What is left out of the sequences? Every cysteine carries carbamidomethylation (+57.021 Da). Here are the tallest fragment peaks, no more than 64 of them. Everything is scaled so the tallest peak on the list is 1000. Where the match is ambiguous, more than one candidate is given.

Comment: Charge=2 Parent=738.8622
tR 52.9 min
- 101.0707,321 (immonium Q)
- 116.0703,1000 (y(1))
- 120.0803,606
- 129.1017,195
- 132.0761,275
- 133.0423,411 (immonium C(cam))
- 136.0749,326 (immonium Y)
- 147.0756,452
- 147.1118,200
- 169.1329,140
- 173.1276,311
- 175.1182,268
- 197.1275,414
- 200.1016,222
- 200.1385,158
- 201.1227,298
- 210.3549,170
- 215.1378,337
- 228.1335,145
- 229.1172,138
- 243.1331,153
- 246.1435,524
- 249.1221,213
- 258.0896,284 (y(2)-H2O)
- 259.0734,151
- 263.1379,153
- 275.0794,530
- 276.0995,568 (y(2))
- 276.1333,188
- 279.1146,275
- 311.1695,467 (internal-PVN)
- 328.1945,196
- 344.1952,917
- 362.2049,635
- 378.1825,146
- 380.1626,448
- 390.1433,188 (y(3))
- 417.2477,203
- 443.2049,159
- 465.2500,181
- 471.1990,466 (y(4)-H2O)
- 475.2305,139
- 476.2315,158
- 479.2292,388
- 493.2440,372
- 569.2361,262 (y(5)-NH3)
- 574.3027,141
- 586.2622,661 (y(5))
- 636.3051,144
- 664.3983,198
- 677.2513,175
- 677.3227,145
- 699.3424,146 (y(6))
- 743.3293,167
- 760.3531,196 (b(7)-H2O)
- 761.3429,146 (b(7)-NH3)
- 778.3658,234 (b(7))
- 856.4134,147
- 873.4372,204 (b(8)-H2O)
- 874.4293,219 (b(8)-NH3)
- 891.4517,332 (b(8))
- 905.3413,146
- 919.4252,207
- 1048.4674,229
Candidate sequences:
- LGTNYTQLPVNCP (prob. 90%)
Theoretical neutral mass: 1475.7079 Da
Mass error: +1.3 ppm
Bonds covered: 5 of 12
Source protein: Catalase (LOC116300772, A0A6P8IFP3)
Specificity: one end was not made by the enzyme
Order not fixed by the main ion series: L1-Q7, P9-V10

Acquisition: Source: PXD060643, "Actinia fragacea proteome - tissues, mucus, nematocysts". The sample was obtained from Actinia fragacea. Sample conditions: extract: SDT buffer protein extract, trypsin digest. Cleaved with trypsin. Acquisition was done on Q Exactive HF.